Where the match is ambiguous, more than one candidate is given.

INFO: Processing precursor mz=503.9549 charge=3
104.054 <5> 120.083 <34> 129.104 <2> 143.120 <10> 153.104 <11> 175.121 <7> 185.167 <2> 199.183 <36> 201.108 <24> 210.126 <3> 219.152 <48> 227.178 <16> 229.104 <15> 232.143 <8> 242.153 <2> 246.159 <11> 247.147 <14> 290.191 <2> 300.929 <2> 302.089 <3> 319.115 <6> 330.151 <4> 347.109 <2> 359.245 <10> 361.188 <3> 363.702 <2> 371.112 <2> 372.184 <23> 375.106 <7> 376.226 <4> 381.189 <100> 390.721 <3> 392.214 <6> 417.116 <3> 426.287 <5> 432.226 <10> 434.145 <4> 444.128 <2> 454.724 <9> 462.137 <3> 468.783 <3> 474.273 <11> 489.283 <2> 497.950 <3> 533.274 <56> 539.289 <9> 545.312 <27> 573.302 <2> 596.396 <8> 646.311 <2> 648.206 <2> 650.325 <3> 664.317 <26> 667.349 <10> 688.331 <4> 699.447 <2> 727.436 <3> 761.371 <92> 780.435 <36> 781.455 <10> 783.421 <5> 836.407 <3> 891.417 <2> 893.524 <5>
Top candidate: RVIGIGMGT(-h2o)PGTVNR (confidence 35%)
Observed mass: 1508.843 Da
Ion assignments:
y1	175.121
y4	489.283
y7^2+	363.702
y8	783.421
y8^2+	392.214
b4	426.287
b6	596.396
b7	727.436
b2-NH3^2+	120.083
b6-NH3^2+	290.191
parent-H2O^3+	497.950
imm. M	104.054

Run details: Recorded for this sample: material: bacterial cells; medium: meat simulation medium; time: exponential growth phase. The peptides come from proteins digested with trypsin. Spectra were recorded on Q Exactive HF-X using HCD fragmentation.